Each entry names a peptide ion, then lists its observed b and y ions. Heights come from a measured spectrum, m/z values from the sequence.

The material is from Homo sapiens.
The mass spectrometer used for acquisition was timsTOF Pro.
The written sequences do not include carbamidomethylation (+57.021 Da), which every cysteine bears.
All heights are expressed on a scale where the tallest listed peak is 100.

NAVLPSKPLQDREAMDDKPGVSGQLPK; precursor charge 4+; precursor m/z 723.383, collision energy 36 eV
285.156 84 b3
441.756 46 y9^2
542.330 62 y5
629.362 46 y6
710.420 82 b7
864.441 100 y16^2
882.504 48 y9
883.449 42 b16^2
940.962 60 b17^2
1005.010 65 b18^2
1082.047 84 b20^2
1091.052 9 y20^2
1198.616 76 y22^2
1203.608 9 b23^2

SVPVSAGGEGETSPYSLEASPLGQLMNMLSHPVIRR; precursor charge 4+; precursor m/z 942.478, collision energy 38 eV
383.229 75 b4
598.320 61 b7
784.384 22 b9
931.516 100 y16^2
975.032 51 y17^2
1010.551 66 y18^2
1075.072 68 y19^2
1131.614 57 y20^2
1158.527 59 b13
1255.580 38 b14

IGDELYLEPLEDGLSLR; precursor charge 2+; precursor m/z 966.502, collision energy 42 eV
415.182 26 b4
528.266 16 b5
691.330 53 b6
789.410 31 y7
804.414 100 b7
933.456 92 b8
999.547 66 y9
1128.589 71 y10
1143.593 86 b10
1241.674 75 y11

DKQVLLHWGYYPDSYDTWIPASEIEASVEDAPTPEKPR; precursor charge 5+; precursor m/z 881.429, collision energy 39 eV
400.267 33 y3
471.256 54 b4
619.822 51 y11^2
620.827 45 b10^2
626.362 100 y5
663.338 68 y12^2
697.424 33 b6
702.359 70 b11^2
727.410 20 y6
750.885 52 b12^2
808.399 45 b13^2
819.920 73 y15^2
824.462 52 y7
834.483 50 b7
851.915 56 b14^2
884.442 60 y16^2
927.958 64 y17^2
933.446 29 b15^2
963.476 60 y18^2
990.960 36 b16^2
1010.527 68 y9
1012.003 72 y19^2
1041.484 48 b17^2
1068.545 66 y20^2
1077.584 22 b9
1134.523 61 b18^2
1161.584 45 y21^2
1240.647 44 b10
1325.670 18 y12

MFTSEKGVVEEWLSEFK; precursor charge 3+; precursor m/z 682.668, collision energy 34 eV
510.256 78 y4
623.340 34 y5
724.333 7 b6
768.874 73 b13^2
790.404 84 y13^2
809.419 33 y6
880.423 100 b8
884.444 47 y15^2
938.462 42 y7
950.445 15 b16^2
979.492 32 b9
1067.504 83 y8

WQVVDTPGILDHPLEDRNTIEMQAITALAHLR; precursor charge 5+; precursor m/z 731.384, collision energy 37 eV
315.145 50 b2
340.714 38 y6^2
391.238 71 y7^2
414.214 14 b3
425.262 30 y3
447.780 46 y8^2
496.299 100 y4
513.282 40 b4
609.383 30 y5
680.420 58 y6
729.357 30 b6
733.911 24 y13^2
781.468 98 y7
826.409 11 b7
850.936 34 b15^2
883.431 13 b8
894.552 4 y8
965.589 22 y9
977.020 46 y17^2
996.515 22 b9
1041.542 35 y18^2
1146.610 30 y20^2
1150.587 34 b20^2
1280.629 30 b22^2
1329.195 94 y23^2

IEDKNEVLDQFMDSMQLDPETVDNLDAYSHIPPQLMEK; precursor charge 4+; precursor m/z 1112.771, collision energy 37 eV
243.134 74 b2
486.256 57 b4
592.793 50 b10^2
666.328 46 b11^2
731.848 67 b12^2
745.391 38 y6
789.361 42 b13^2
828.410 17 b7
842.444 31 y7
898.398 92 b15^2
941.494 28 b8
962.427 68 b16^2
1018.969 63 b17^2
1076.482 63 b18^2
1149.060 57 y20^2
1184.579 44 b10
1206.573 100 y21^2
1263.115 41 y22^2
1327.144 58 y23^2
1347.101 46 b23^2

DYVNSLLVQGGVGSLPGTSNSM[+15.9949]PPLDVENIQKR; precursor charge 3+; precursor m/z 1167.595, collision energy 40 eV
378.166 97 b3
431.272 54 y3
579.241 73 b5
654.867 77 y11^2
692.325 100 b6
805.409 74 b7
886.510 70 y7
904.477 97 b8
999.999 19 y18^2
1032.536 55 b9
1128.568 48 y21^2
1235.124 78 y24^2
1299.153 87 y25^2
1348.687 98 y26^2
1405.229 69 y27^2
1502.785 10 b15

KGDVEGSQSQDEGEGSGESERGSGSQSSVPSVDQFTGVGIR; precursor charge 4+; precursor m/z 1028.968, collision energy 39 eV
529.262 51 b5
630.771 40 b12^2
638.338 75 y12^2
687.872 100 y13^2
749.430 53 y7
992.516 8 y9
1016.464 26 b10
1074.949 80 b21^2
1091.584 9 y10
1131.491 44 b11
1262.107 43 y25^2
1275.669 36 y12
1427.166 18 y29^2

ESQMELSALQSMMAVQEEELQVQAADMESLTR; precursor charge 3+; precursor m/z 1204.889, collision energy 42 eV
345.140 73 b3
389.251 40 y3
476.181 58 b4
476.283 54 y4
605.224 30 b5
605.325 74 y5
610.801 43 y11^2
736.366 52 y6
805.340 61 b7
851.393 100 y7
876.377 38 b8
922.430 91 y8
924.936 60 y16^2
988.965 94 y17^2
989.461 54 b9
993.467 37 y9
1038.499 55 y18^2
1117.519 48 b10
1121.526 49 y10
1139.538 33 y20^2
1204.551 43 b11
1220.594 67 y11
1248.574 67 y22^2
1369.146 43 y24^2
1404.664 50 y25^2
1569.244 6 y28^2

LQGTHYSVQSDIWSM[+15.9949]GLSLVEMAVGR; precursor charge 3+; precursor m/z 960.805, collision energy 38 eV
331.209 76 y3
507.754 59 b9^2
533.286 31 y5
537.802 89 y10^2
608.783 72 b11^2
662.329 53 y6
665.325 56 b12^2
683.347 51 y13^2
758.365 74 b13^2
761.397 61 y7
874.482 35 y8
890.442 42 y16^2
903.909 34 b16^2
960.451 100 b17^2
961.514 14 y9
1003.967 93 b18^2
1014.500 35 b9
1060.510 43 b19^2
1131.619 28 y11
1275.604 92 b23^2
1329.643 26 b12
1365.687 19 y13
1515.723 24 b13
1551.766 35 y14

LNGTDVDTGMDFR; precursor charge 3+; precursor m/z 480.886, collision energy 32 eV
386.203 56 b4
437.214 67 y3
501.230 90 b5
528.227 59 y9^2
568.255 83 y4
607.261 100 y11^2
726.324 9 y6
816.373 21 b8

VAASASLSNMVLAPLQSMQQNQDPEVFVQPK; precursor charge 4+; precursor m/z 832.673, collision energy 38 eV
372.224 50 y3
400.219 54 b5
471.293 35 y4
472.266 37 y8^2
600.335 42 b7
618.361 43 y5
687.367 23 b8
714.859 69 y12^2
717.429 60 y6
801.410 47 b9
846.472 14 y7
887.925 44 y15^2
932.451 18 b10
943.525 95 y8
1031.519 80 b11
1057.023 48 y18^2
1058.552 23 y9
1092.541 100 y19^2
1144.603 7 b12
1186.610 17 y10
1300.653 52 y11
1425.777 6 b15
1687.811 6 y14